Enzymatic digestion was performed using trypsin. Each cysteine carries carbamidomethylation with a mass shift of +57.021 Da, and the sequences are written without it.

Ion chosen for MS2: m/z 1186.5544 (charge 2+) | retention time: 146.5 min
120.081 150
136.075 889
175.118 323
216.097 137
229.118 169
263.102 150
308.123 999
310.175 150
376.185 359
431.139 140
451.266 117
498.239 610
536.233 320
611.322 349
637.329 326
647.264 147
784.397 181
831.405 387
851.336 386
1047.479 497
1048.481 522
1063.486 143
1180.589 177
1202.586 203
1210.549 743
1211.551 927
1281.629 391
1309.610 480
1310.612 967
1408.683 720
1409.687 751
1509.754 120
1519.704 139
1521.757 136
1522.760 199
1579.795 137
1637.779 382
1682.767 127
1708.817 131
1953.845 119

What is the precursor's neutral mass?
2371.094 Da, obtained as 2 × (m/z − 1.00728).

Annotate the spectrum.
310.175	y2+
498.239	y4+
611.322	y5+
831.405	y7+
1047.479	y9+
1210.549	y10+
1309.610	y11+
1408.683	y12+
1521.757	y13+
308.123	b3+
536.233	b5+
851.336	b8+
1063.486	b10+
647.264	b6-H2O+
229.118	internal-LD
431.139	internal-DEAD
136.075	imm Y
1048.481	y9+ iso1
1211.551	y10+ iso1
1409.687	y12+ iso1
1522.760	y13+ iso1

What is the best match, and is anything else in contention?
SGYLDEADIVVYSEGYLGMYK
Chance of being right: 0.99
Could also be: none

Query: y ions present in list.
y2, y4, y5, y7, y9, y10, y11, y12 and y13.